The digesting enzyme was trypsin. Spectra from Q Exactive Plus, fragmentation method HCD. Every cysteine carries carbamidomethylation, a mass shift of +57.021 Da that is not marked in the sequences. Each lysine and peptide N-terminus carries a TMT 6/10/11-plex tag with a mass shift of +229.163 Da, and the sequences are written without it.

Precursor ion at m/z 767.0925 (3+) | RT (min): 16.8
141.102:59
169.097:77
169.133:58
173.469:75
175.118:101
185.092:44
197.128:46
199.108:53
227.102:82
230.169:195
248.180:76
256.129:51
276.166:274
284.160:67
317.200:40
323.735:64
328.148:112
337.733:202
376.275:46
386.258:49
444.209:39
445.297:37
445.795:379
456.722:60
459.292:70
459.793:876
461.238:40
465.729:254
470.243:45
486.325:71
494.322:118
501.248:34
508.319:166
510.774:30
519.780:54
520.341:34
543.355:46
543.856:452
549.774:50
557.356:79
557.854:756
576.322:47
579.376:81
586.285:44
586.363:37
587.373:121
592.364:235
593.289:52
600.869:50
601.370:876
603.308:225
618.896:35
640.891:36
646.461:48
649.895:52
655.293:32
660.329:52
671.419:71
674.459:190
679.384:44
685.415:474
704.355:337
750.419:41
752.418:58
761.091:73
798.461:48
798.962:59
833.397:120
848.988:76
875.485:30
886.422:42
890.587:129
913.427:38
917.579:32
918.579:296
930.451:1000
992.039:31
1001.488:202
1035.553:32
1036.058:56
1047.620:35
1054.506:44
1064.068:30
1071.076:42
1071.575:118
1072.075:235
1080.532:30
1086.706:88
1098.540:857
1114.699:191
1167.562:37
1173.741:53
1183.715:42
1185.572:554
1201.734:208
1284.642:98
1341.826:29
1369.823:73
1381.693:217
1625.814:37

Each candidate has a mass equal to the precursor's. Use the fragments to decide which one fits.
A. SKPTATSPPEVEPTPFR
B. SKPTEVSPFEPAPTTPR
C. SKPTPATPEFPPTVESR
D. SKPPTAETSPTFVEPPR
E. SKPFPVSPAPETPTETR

(E)

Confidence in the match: high
Peaks accounted for: {"y1": 175.12, "y2": 276.17, "y5": 603.31, "y6": 704.36, "y7": 833.40, "y8": 930.45, "y8^2": 465.73, "y9": 1001.49, "y9^2": 501.25, "y10": 1098.54, "y10^2": 549.77, "y11": 1185.57, "y11^2": 593.29, "y12": 1284.64, "y13": 1381.69, "y15": 1625.81, "y16^2": 992.04, "b1": 317.20, "b2": 674.46, "b2^2": 337.73, "b3^2": 386.26, "b4": 918.58, "b4^2": 459.79, "b5^2": 508.32, "b6": 1114.70, "b6^2": 557.85, "b7": 1201.73, "b7^2": 601.37, "b8^2": 649.90, "b9": 1369.82, "b9^2": 685.42, "b11^2": 798.46, "b12^2": 848.99, "y5-17": 586.29, "y8-17": 913.43, "y8-18^2": 456.72, "y10-18": 1080.53, "y11-18": 1167.56, "b7-18": 1183.72, "b7-18^2": 592.36, "b8-18^2": 640.89, "a2": 646.46, "a4": 890.59, "a6": 1086.71, "a7": 1173.74, "a9": 1341.83, "precursor-18^3": 761.09, "internal PA-28": 141.10, "internal PA": 169.10, "internal PV-28": 169.13, "internal SP": 185.09, "internal PV": 197.13, "internal TP": 199.11, "internal PE": 227.10, "internal SPA": 256.13, "internal PVS": 284.16, "internal PET": 328.15, "internal PETPTE": 655.29, "tag ion": 230.17, "b11^2 isotope": 798.96}